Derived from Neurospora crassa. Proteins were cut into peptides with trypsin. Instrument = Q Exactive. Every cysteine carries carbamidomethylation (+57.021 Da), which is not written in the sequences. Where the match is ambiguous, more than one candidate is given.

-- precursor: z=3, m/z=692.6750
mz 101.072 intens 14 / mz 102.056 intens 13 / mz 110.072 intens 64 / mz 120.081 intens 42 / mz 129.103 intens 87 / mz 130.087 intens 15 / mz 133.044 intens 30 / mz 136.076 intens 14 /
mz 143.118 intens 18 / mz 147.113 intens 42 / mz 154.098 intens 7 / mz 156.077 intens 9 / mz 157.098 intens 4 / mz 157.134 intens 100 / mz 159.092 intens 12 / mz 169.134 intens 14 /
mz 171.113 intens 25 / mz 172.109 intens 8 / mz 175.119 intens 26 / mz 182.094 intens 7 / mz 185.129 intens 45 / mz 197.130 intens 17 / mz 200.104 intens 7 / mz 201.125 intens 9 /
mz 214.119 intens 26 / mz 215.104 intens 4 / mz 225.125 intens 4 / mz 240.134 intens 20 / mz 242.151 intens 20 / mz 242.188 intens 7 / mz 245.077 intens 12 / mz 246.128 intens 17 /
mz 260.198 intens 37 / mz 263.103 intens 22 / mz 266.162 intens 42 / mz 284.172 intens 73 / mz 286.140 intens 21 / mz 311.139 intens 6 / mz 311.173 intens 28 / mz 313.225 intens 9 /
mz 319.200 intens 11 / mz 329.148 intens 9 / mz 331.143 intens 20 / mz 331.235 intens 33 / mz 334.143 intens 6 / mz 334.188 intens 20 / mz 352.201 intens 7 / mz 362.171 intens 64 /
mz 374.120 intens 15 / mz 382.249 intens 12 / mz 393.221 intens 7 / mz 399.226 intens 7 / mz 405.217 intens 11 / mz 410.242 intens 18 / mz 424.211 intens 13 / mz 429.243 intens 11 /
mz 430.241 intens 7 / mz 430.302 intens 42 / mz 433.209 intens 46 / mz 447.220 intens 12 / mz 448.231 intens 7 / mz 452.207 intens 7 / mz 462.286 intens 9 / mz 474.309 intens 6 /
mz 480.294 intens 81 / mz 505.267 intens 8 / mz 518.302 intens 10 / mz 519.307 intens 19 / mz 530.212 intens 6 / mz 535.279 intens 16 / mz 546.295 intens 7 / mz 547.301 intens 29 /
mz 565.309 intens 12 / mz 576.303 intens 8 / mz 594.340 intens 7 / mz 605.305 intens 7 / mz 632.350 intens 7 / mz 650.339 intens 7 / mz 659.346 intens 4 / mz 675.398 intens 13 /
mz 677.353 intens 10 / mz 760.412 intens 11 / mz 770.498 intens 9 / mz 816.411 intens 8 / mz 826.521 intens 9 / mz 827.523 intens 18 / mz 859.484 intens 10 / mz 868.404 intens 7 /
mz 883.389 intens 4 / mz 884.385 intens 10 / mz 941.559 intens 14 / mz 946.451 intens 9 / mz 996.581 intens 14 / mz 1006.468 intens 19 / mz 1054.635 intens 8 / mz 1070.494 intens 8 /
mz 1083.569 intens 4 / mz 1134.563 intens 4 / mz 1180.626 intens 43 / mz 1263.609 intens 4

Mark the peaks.
147.113 is y1 +K; 319.200 is y3 +TA; 505.267 is y5 +GE; 576.303 is y6 +A; 677.353 is y7 +T; 1006.468 is y10 +AEE; 1134.563 is y11 +K; 1263.609 is y12 +E; 868.404 is y16^2; 946.451 is y18^2 +GV; 185.129 is b2 +AL; 242.151 is b3 +G; 129.103 is y1-18; 130.087 is y1-17; 201.125 is y2-17; 659.346 is y7-18; 157.134 is a2; 102.056 is Imm-E

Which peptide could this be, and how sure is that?
ALGVDEEVEKAEETAGETAK (90%)

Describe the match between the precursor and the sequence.
Theoretical m/z 692.6708; mass error +6.0 ppm.

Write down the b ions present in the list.
b2 and b3.

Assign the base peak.
The signal at m/z 157.134 corresponds to a2, namely the first 2 residues (AL), charge 1+, minus CO.

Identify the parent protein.
ATP-dependent (S)-NAD(P)H-hydrate dehydratase (NCU02513, Q7SHU9), residues 206 to 225.